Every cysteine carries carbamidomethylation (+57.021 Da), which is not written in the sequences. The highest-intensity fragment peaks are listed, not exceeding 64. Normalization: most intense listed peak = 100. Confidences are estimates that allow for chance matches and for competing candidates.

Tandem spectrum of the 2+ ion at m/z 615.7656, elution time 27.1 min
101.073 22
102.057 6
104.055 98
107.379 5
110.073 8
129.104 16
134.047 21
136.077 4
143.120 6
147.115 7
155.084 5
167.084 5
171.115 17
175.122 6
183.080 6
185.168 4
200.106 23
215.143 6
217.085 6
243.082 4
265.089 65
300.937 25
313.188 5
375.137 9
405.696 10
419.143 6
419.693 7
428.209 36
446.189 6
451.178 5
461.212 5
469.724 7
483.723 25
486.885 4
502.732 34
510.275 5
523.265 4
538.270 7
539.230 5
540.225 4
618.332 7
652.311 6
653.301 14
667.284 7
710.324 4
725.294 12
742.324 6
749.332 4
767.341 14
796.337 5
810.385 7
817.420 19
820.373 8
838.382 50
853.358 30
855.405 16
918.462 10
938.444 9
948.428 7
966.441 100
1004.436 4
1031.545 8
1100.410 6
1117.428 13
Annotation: 134.047 y1 | 265.089 y2 | 1117.428 y11 | 171.115 b2 | 538.270 b5 | 653.301 b6 | 710.324 b7 | 767.341 b8 | 838.382 b9 | 419.693 b9++ | 966.441 b10 | 483.723 b10++ | 375.137 y3-H2O | 1100.410 y11-NH3 | 749.332 b8-H2O | 820.373 b9-H2O | 948.428 b10-H2O | 143.120 a2 | 510.275 a5 | 810.385 a9 | 938.444 a10 | 200.106 int(AQ) | 101.073 Q immonium | 102.057 E immonium | 104.055 M immonium | 110.073 H immonium
Candidate: IGETHDGGAQMD
ID confidence: very strong
Mods: none | Explained intensity: 61% | Backbone bonds with an ion: 9 of 11 | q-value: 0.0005 | Neutral mass: 1229.517 Da | Termini: one end was not made by the enzyme

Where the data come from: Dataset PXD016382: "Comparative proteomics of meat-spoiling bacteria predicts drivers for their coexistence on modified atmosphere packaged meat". Experimental condition: material: bacterial cells; medium: meat simulation medium; time: exponential growth phase. The protease used was trypsin. Tandem mass spectra were obtained on Q Exactive HF-X by means of HCD fragmentation.